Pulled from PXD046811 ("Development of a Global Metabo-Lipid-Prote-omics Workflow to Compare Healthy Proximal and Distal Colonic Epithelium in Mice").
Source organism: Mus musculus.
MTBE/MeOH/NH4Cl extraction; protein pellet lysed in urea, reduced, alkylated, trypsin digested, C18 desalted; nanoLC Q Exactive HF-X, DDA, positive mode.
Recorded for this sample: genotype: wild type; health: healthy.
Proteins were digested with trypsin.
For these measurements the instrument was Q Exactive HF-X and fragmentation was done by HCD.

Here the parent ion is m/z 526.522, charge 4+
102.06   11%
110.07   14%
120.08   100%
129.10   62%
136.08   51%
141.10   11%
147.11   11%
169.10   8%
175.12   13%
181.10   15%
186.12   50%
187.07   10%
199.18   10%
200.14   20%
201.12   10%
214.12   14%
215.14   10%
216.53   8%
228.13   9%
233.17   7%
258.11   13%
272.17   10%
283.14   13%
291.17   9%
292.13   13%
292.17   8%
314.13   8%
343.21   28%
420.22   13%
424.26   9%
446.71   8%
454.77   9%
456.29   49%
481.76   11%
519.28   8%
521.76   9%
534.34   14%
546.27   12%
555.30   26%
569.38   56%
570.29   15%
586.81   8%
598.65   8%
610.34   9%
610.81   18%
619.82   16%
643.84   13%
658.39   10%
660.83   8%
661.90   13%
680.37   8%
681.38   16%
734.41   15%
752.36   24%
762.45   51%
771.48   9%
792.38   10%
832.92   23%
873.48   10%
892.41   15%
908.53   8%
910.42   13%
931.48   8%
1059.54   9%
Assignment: no confident match
Observed mass: 2102.059 Da